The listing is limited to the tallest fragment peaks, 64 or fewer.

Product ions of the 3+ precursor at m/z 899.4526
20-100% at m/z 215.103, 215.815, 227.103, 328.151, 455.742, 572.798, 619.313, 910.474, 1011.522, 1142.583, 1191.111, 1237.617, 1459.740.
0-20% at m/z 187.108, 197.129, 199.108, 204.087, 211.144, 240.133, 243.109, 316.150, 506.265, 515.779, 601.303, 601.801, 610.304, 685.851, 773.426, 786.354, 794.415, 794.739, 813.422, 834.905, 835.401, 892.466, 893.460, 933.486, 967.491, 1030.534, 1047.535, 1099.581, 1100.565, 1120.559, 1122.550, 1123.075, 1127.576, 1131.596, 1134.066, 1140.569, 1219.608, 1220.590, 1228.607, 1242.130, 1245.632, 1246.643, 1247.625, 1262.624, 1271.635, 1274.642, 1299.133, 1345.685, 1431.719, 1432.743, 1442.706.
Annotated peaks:
243.109 y2 +SH
813.422 y7
910.474 y8 +P
455.742 y8++
1011.522 y9 +T
506.265 y9++
1140.569 y10 +E
1237.617 y11 +P
619.313 y11++
1142.583 y20++
1191.111 y21++ +P
1299.133 y23++ +DT
215.103 b2 +VD
316.150 b3 +T
1127.576 b10
1274.642 b11 +F
1345.685 b12 +A
1459.740 b13 +N
1120.559 b20++
892.466 y8-H2O
1122.550 y10-H2O
1219.608 y11-H2O
1220.590 y11-NH3
610.304 y11-H2O++
1134.066 y20-NH3++
1442.706 b13-NH3
834.905 b15-NH3++
1262.624 b23-NH3++
187.108 a2
199.108 internal-TP
227.103 internal-PE
328.151 internal-PET
835.401 b15-NH3++ isotope
Peptide call: VDTPPNFRSIFANPETPAERITSH (0.99)
Elemental formula: C119H182N34O38
Bonds covered: 14 of 23
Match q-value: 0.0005
Protein: Myofilin (HERILL_LOCUS15006, A0A7R8V4S6)
Protein's organism: Hermetia illucens
Order not fixed by the main ion series: P5-I10, A18-R20, I21-T22, S23-H24

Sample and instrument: Sampled organism(s): Hermetia illucens. The study looks for antimicrobial peptides that black soldier fly larvae make when challenged with the sulfate-reducing bacterium Desulfovibrio vulgaris. Fifth-instar larvae injected with D. vulgaris were compared with untreated control larvae by peptidomics, and upregulated peptides were screened as antimicrobial candidates. Whole larvae collected 24 h after injection were ground in liquid nitrogen and lysed in 8 M urea with protease inhibitor, sonicated and centrifuged; peptides were collected by ultrafiltration and analysed by EASY-nLC 1200 nanoLC-MS/MS on a Q Exactive HF-X. Sample details: material: whole larvae; time: fifth-instar larvae, 24 h after challenge; treatment: untreated control; extract: 8 M urea lysate, ultrafiltration filtrate (peptides). No enzymatic digestion preceded the measurement of these peptides. The instrument was Q Exactive HF-X, and the fragmentation method was HCD.